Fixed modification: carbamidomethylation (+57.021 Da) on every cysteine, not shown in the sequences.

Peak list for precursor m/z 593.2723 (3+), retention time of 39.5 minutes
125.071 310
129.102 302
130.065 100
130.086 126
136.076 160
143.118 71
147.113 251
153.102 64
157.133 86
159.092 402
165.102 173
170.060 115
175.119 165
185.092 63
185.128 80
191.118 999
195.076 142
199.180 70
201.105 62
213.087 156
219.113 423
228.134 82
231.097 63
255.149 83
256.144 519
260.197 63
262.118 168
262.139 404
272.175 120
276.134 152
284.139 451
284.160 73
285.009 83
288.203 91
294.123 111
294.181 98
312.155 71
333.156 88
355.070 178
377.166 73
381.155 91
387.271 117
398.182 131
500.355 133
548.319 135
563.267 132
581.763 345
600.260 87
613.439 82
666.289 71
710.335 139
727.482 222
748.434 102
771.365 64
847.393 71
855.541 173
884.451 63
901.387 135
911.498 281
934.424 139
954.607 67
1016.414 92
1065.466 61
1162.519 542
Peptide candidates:
1) AFNPWPMSHFSVDDK (99%)
PTMs: none
Chemical formula: C82H112N20O23S
Precursor error: +1.2 ppm
Share of listed intensity explained: 55%
Taxon: Aliivibrio salmonicida
Precursor neutral mass: 1776.795 Da
Interpreted peaks: 129.102 y(1)-H2O; 130.086 y(1)-NH3; 147.113 y(1); 159.092 immonium W; 191.118 a(2); 219.113 b(2); 256.144 int. PW-CO; 262.118 int. FN; 262.139 y(2); 284.139 int. PW; 333.156 b(3); 377.166 y(3); 398.182 int. NPW; 563.267 y(5); 581.763 y(10)++; 600.260 int. PMSHF; 666.289 y(11)-NH3++; 710.335 y(6); 847.393 y(7); 934.424 y(8); 1065.466 y(9); 1162.519 y(10)
Probably co-isolated: ETVQNLLVLR [z=2] - 175.119 y(1); 231.097 b(2); 288.203 y(2); 387.271 y(3); 500.355 y(4); 613.439 y(5); 727.482 y(6); 855.541 y(7); 954.607 y(8)

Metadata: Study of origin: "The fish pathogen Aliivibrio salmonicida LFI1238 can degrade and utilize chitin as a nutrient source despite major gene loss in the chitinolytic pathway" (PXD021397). The sample originates from Aliivibrio salmonicida LFI1238. Sample details: strain: LFI1238; medium: minimal medium with 1% beta-chitin as sole carbon source; time: mid-exponential phase. The digest was prepared with trypsin. MS/MS on Q Exactive, fragmentation by HCD.